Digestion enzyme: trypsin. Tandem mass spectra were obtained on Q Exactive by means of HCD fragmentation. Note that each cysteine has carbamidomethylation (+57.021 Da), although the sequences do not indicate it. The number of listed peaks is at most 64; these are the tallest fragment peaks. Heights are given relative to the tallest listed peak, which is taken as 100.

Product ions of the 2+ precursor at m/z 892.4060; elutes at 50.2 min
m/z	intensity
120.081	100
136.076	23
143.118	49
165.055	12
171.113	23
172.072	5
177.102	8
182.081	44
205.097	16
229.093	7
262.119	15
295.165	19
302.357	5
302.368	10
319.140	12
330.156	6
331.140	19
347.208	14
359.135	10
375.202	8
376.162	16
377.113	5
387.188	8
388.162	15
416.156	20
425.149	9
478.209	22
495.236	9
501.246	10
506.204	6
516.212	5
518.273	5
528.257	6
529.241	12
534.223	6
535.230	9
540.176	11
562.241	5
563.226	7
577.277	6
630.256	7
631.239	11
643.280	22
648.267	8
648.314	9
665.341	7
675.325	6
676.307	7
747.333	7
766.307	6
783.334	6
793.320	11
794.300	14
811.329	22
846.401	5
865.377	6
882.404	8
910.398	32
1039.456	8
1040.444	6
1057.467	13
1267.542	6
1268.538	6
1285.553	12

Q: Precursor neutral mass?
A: With 1.00728 as the proton mass, (m/z − 1.00728) × 2 = 1782.797 Da.

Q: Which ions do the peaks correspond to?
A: 120.081 = immonium F, 136.076 = immonium Y, 143.118 = GL-CO internal, 171.113 = GL internal, 172.072 = GN internal, 177.102 = FG-CO internal, 182.081 = y1, 205.097 = FG internal, 229.093 = GNG internal, 262.119 = GFG internal, 295.165 = y2, 319.140 = FGN internal, 375.202 = GFGI internal, 376.162 = FGNG internal, 377.113 = DM[Oxidation]N internal, 387.188 = b4, 425.149 = M[Oxidation]NY internal, 516.212 = b5-H2O, 534.223 = b5, 540.176 = DM[Oxidation]NY internal, 630.256 = b6-H2O, 631.239 = b6-NH3, 648.267 = b6, 747.333 = b7-CH4SO, 783.334 = a7, 793.320 = b7-H2O, 794.300 = b7-NH3, 811.329 = b7, 846.401 = b8-CH4SO, 882.404 = a8, 910.398 = b8, 1039.456 = b9-H2O, 1040.444 = b9-NH3, 1057.467 = b9, 1267.542 = b12-H2O, 1268.538 = b12-H2O isotope, 1285.553 = b12

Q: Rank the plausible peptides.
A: TGLDM[Oxidation]NYVFGNGFGIY
Reliability: 99%
Not ruled out: none found